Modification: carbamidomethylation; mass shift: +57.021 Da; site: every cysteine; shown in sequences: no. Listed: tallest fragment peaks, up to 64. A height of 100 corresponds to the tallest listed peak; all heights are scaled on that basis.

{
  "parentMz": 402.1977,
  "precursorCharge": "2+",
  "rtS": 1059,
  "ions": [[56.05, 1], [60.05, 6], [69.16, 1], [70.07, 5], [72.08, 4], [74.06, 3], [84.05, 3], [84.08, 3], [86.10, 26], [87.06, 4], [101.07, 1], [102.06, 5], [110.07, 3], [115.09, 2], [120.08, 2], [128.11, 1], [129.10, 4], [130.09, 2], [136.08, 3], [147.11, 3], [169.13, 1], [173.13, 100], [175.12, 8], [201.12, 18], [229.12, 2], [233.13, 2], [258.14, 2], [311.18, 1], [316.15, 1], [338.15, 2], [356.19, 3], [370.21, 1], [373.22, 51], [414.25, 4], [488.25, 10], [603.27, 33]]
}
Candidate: SLDPSER [60%]
Assigned peaks:
| m/z | ion |
|---|---|
| 60.05 | a(1) |
| 70.07 | P immonium |
| 84.05 | E-H2O immonium |
| 86.10 | L/I immonium |
| 102.06 | E immonium |
| 173.13 | a(2) |
| 175.12 | y(1) |
| 201.12 | b(2) |
| 229.12 | internal LD |
| 316.15 | b(3) |
| 488.25 | y(4) |
| 603.27 | y(5) |

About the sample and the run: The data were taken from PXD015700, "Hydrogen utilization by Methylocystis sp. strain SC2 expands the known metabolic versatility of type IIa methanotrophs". Taxon: Methylocystis hydrogenophila. Sample details: strain: SC2; material: cells. Protease for the digest: trypsin. The measurements were made on Q Exactive.